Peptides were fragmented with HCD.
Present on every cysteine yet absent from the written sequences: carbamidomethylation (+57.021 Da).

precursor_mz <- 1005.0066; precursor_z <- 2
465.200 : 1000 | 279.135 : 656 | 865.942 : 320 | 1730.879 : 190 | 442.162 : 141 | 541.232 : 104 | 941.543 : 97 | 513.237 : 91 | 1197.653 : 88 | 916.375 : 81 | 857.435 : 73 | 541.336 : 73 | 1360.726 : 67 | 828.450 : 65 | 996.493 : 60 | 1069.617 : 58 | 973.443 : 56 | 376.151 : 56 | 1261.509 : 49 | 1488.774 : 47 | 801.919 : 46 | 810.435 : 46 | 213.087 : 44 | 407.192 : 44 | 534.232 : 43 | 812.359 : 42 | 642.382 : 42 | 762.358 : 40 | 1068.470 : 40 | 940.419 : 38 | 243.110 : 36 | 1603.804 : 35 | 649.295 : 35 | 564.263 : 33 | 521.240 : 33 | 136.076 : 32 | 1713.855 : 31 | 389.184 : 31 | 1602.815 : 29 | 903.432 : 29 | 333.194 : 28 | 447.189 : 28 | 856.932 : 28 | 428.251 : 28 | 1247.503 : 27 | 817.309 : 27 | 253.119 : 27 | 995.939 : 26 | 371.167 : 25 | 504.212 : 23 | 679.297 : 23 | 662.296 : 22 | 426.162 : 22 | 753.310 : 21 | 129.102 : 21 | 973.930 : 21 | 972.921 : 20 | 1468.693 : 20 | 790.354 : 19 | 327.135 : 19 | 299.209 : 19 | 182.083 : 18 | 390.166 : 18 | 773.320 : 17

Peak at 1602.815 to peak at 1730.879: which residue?
Between the peaks lies a gap of 128.064, matching glutamine (Q), for which the residue mass is 128.059.

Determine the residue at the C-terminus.
Tyrosine, Y.

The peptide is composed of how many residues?
17 amino acid residues.

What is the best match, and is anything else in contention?
KVAEITGEIQQYQNQPY, very high, 99%

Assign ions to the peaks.
136.076 -> immonium Y; 182.083 -> y1; 243.110 -> internal-QN; 279.135 -> y2; 299.209 -> b3; 371.167 -> internal-QNQ; 389.184 -> y3-H2O; 390.166 -> y3-NH3; 407.192 -> y3; 428.251 -> b4; 504.212 -> y4-NH3; 521.240 -> y4; 534.232 -> internal-QYQN; 541.336 -> b5; 642.382 -> b6; 649.295 -> y5; 801.919 -> b14²⁺; 810.435 -> b8-H2O; 812.359 -> y6; 828.450 -> b8; 856.932 -> b15-H2O²⁺; 857.435 -> b15-NH3²⁺; 865.942 -> b15²⁺; 940.419 -> y7; 941.543 -> b9; 996.493 -> precursor-NH3²⁺; 1068.470 -> y8; 1197.653 -> b11; 1360.726 -> b12; 1468.693 -> y12; 1488.774 -> b13; 1602.815 -> b14; 1713.855 -> b15-NH3; 1730.879 -> b15

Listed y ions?
y1, y2, y3, y4, y5, y6, y7, y8 and y12.

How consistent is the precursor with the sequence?
Calculation gives m/z 1005.0024, hence an error of +4.2 ppm.

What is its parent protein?
Son of sevenless homolog 1 (SOS1, Q07889), residues 963 to 979 (other genes whose proteins hold it: 1).

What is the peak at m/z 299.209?
m/z 299.209, ion b3, the first 3 residues (KVA), charge 1+.